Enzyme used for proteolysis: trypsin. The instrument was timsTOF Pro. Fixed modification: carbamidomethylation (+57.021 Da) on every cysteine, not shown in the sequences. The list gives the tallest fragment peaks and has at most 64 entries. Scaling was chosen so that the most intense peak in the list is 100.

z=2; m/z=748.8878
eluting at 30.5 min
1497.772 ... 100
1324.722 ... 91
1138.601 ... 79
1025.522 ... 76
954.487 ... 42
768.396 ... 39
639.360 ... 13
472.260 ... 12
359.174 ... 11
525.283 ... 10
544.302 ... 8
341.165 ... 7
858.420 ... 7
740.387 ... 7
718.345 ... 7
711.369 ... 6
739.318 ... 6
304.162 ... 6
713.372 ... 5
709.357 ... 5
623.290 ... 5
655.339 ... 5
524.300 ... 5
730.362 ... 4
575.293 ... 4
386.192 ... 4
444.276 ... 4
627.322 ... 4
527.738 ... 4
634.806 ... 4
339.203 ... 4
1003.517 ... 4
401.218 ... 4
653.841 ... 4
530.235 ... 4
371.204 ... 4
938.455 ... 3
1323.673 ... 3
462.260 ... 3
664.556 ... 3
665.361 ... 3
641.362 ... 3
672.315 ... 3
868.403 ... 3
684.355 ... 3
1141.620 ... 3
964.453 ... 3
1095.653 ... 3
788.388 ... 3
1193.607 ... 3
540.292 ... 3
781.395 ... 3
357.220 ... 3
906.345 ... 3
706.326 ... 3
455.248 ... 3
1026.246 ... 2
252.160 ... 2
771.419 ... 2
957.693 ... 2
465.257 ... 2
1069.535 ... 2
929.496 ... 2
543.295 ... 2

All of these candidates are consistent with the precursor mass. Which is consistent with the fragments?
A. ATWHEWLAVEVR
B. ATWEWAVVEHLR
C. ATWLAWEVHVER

C.

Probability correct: 99%
What each peak is:
304.162  y2
540.292  y4
639.360  y5
768.396  y6
954.487  y7
1025.522  y8
1138.601  y9
713.372  y11++
359.174  b3
472.260  b4
543.295  b5
858.420  b7
1193.607  b10
653.841  y10-H2O++
341.165  b3-H2O
525.283  b5-H2O
711.369  b6-H2O
401.218  internal TWL